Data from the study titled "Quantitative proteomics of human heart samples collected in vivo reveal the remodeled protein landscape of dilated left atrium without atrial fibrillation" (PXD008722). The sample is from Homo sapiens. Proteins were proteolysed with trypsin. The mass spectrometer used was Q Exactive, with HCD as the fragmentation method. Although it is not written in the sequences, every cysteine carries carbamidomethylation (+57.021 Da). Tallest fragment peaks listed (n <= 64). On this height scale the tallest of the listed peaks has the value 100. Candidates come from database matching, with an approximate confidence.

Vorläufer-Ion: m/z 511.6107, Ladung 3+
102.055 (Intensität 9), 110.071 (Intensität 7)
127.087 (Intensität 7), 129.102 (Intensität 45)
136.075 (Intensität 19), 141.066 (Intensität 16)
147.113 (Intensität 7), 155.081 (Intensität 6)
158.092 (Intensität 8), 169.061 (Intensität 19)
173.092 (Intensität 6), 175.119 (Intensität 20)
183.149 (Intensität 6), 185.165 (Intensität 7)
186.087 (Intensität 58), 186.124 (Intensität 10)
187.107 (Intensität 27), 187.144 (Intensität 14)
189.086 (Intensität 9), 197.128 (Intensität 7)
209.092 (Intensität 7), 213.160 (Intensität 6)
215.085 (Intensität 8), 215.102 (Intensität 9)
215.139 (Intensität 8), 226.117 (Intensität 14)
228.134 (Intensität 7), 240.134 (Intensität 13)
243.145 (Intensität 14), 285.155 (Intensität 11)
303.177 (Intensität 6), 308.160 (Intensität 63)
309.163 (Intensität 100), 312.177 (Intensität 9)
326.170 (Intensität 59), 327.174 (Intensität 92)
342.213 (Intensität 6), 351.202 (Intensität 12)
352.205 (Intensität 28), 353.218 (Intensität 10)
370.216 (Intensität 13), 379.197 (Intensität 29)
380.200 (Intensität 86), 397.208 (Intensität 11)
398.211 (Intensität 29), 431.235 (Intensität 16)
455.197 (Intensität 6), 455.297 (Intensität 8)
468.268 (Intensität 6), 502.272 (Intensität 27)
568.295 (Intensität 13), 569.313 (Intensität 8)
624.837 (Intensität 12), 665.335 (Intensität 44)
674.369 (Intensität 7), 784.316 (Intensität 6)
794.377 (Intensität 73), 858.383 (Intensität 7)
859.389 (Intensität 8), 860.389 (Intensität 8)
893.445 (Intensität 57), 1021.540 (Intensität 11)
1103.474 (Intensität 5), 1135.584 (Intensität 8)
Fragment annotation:
  175.12 y(1) +R
  303.18 y(2) +Q
  431.24 y(3) +Q
  502.27 y(4) +A
  665.34 y(5) +Y
  794.38 y(6) +E
  893.45 y(7) +V
  1021.54 y(8) +K
  1135.58 y(9) +N
  568.30 y(9)^2
  624.84 y(10)^2 +L
  674.37 y(11)^2 +V
  186.09 b(2) +AN
  285.16 b(3) +V
  169.06 b(2)-17
  312.18 b(6)-17^2
  158.09 a(2)
  342.21 internal NKV
  455.30 internal VLNK
  102.06 E immonium
  136.08 Y immonium
Putative peptide: ANVLNKVEYAQQR [0.99]
Modifications: none | Chemical formula: C66H109N21O21 | Theoretical neutral mass: 1531.8107 Da | Precursor error: -0.3 ppm | Intensity explained: 34% | Residues whose order the peaks leave open: A1-N2